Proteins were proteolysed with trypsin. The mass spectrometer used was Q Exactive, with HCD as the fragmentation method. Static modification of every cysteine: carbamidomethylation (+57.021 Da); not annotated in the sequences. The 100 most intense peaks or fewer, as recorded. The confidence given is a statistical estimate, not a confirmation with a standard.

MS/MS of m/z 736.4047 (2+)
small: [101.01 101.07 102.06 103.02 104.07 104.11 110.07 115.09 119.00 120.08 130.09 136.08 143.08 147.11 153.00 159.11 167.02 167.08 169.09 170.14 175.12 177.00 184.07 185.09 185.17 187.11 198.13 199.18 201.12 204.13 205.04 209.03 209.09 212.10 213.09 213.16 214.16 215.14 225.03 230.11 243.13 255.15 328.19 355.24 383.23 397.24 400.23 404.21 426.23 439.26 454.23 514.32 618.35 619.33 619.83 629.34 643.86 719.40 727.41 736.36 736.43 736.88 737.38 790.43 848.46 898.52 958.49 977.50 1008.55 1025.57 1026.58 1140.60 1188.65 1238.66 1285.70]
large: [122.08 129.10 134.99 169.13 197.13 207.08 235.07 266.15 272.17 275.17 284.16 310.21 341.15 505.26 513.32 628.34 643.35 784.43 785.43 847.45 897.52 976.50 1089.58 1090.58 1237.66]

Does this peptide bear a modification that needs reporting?
No, nothing to report.

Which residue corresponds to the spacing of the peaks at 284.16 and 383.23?
The gap is 99.07, which matches valine (V), residue mass 99.07.

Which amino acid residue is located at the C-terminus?
K, that is, lysine.

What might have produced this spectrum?
* VSPVLEGATITEAGK	99%

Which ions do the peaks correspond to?
y11 (1089.58), y9 (847.45), y10 (976.50), y1-H2O (129.10), y11 M+1 (1090.58), int PVL (310.21), b3 (284.16), b3-H2O (266.15), y5 (505.26), y3 (275.17), y13++ (643.35), y10 M+1 (977.50), y9 M+1 (848.46), y13++ M+1 (643.86), y2 (204.13), y7 (719.40), a2 (159.11), int PVLE (439.26), y4 (404.21), y1 (147.11), b2 (187.11), int GAT (230.11), b4 (383.23), int SPVL (397.24), y6 (618.35), a4 (355.24), y10-H2O (958.49), y12 (1188.65), y8 (790.43), int GAT-H2O (212.10), y13 (1285.70), y1-NH3 (130.09), imm. E (102.06)
Another precursor seems to contribute: M(ox)SPDQLGVDLQPR (2+, m/z 736.37): y1 (175.12), b2 (235.07), y2 (272.17), y3 (400.23), y4 (513.32), y5 (628.34), y6 (727.41), y7 (784.43), y8 (897.52), y9 (1025.57), y10 (1140.60), y11 (1237.66)